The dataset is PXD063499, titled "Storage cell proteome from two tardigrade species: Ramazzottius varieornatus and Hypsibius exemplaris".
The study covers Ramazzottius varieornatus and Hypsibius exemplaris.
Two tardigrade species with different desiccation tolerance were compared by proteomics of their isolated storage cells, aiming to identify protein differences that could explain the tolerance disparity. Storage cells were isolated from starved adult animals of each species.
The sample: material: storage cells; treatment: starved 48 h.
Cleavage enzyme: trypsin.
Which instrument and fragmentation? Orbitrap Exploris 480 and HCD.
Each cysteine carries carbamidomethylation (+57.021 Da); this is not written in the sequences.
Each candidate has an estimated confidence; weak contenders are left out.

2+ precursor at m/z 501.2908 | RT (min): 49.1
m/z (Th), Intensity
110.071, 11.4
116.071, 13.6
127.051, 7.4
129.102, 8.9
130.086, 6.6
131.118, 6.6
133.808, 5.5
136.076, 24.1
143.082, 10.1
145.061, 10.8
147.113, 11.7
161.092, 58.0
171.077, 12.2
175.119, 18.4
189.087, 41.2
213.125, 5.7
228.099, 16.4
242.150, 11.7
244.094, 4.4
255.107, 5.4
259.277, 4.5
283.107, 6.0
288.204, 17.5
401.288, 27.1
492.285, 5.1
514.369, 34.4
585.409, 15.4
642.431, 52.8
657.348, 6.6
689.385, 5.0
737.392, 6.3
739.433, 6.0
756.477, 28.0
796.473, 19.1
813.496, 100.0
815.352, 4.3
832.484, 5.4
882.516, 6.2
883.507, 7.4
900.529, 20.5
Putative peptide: TSGNGALILR (99%)
Chemical formula: C42H76N14O14
Theoretical neutral mass: 1000.5665 Da
Explained intensity: 76%
Backbone bonds with an ion: 9 of 9
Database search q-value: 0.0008
Protein match: Uncharacterized protein (RvY_08063-1, A0A1D1V795)
Organism: Ramazzottius varieornatus
Neutral mass: 1000.567 Da
Explained peaks: 127.051 (internal SG-H2O); 145.061 (internal SG); 161.092 (a2); 171.077 (b2-H2O); 175.119 (y1); 189.087 (b2); 228.099 (b3-H2O); 242.150 (internal GAL); 288.204 (y2); 401.288 (y3); 492.285 (p-H2O^2+); 514.369 (y4); 585.409 (y5); 642.431 (y6); 756.477 (y7); 796.473 (y8-NH3); 813.496 (y8); 882.516 (y9-H2O); 883.507 (y9-NH3); 900.529 (y9)